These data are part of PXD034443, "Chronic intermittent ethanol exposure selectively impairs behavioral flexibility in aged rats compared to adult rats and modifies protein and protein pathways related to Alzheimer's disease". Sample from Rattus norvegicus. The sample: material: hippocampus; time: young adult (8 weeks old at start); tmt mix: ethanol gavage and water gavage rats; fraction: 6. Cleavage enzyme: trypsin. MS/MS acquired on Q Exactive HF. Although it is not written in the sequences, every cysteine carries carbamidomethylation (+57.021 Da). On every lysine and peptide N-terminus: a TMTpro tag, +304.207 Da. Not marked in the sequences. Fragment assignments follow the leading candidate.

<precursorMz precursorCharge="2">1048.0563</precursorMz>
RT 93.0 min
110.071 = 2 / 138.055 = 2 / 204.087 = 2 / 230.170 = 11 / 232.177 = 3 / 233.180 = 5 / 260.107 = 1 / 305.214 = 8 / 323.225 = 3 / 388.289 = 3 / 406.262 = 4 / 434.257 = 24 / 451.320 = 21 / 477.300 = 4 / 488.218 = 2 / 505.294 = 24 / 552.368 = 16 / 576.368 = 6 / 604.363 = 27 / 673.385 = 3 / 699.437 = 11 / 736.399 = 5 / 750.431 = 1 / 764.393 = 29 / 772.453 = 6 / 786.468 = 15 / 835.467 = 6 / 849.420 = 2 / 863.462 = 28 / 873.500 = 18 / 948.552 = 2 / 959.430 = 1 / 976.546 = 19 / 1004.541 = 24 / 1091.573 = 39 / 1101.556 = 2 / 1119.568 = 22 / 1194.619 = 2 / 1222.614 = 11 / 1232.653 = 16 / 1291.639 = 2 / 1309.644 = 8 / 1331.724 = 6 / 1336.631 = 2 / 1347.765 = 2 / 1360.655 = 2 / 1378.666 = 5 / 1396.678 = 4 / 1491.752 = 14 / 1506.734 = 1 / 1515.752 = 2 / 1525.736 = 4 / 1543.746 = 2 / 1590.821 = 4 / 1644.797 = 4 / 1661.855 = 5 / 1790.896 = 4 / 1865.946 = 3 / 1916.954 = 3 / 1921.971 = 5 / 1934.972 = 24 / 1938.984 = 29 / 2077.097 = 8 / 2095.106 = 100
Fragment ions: 260.107 (int. VC) | 305.214 (whole tag) | 406.262 (a1) | 434.257 (b1) | 451.320 (y1) | 477.300 (a2) | 488.218 (int. CVID) | 505.294 (b2) | 552.368 (y2) | 576.368 (a3) | 604.363 (b3) | 699.437 (y3) | 736.399 (a4) | 764.393 (b4) | 786.468 (y4) | 835.467 (a5) | 863.462 (b5) | 873.500 (y5) | 948.552 (a6) | 976.546 (b6) | 1004.541 (y6) | 1091.573 (b7) | 1101.556 (y7-H2O) | 1119.568 (y7) | 1194.619 (a8) | 1222.614 (b8) | 1232.653 (y8) | 1291.639 (b9-H2O) | 1309.644 (b9) | 1331.724 (y9) | 1378.666 (b10-H2O) | 1396.678 (b10) | 1491.752 (y10) | 1515.752 (a11) | 1525.736 (b11-H2O) | 1543.746 (b11) | 1590.821 (y11) | 1644.797 (b12) | 1661.855 (y12) | 2095.106 (prec)
Peptide call: EAVCVIDMSSFTK - 0.99
PTMs: only the fixed ones; Elemental formula: C79[13C]14H153N17[15N]4O28S2; Mass error: -0.3 ppm; Share of listed intensity explained: 82%; Protein: Pyruvate dehydrogenase phosphatase regulatory subunit, mitochondrial (Pdpr, A0A8I5ZQQ3); Location: 568-580; Organism: Rattus norvegicus; Measured neutral mass: 2094.098 Da